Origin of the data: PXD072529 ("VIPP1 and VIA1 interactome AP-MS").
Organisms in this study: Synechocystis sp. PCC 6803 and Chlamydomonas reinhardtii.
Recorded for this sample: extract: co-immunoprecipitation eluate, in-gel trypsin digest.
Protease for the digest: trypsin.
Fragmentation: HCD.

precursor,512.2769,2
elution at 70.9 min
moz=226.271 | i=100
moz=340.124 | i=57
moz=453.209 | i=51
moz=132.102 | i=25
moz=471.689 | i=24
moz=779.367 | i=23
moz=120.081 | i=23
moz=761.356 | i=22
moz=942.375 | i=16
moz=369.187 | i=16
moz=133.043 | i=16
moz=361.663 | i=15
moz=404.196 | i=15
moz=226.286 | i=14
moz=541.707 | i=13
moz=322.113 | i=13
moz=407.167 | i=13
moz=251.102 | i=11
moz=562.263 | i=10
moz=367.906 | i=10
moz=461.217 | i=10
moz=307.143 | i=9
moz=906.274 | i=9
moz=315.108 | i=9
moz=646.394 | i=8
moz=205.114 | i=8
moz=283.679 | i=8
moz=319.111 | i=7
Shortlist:
1. DSHIPAGTII | probable
Mods: none; Formula: C45H74N12O15; Calculated mass: 1022.5397 Da; Error: -0.4 ppm; Matched intensity: 34%; Cleavages seen: 4 of 9; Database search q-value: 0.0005; Residues the ladder does not order: D1-H3, P5-T8
Explained peaks: y1 132.102, b3 340.124, b4 453.209, b8 779.367, b3-H2O 322.113, b8-H2O 761.356